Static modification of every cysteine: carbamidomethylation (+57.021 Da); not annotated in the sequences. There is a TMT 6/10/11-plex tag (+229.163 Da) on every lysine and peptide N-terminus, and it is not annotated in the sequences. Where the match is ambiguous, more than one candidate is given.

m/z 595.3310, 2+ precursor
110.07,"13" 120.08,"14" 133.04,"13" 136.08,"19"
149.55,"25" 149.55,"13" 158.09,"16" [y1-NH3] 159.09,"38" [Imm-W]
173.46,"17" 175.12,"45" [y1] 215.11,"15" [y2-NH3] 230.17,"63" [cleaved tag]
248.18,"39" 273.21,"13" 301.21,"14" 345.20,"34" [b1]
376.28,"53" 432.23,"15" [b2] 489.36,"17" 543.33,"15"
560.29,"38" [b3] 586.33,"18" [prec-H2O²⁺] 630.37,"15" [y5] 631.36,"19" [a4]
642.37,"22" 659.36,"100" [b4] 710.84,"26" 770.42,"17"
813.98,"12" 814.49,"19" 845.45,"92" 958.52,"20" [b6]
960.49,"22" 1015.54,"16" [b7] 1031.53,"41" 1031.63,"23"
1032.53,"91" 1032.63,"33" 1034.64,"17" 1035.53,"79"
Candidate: N(+0.98)SQVWLGR
Probability correct: 99%
Modified residues: deamidation on N1
Theoretical neutral mass: 1188.6454 Da
Mass error: +1.7 ppm
Explained intensity: 37%
Species: Homo sapiens
Neutral mass: 1188.647 Da

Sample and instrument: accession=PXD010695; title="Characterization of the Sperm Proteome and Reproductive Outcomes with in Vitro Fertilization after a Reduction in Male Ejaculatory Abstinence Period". The sample was sourced from Homo sapiens. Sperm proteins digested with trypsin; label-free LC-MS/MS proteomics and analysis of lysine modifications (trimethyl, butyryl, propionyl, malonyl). The sample: material: sperm from semen; clinical group: normal. Digestion of the proteins employed trypsin. These are HCD spectra acquired on Orbitrap Fusion.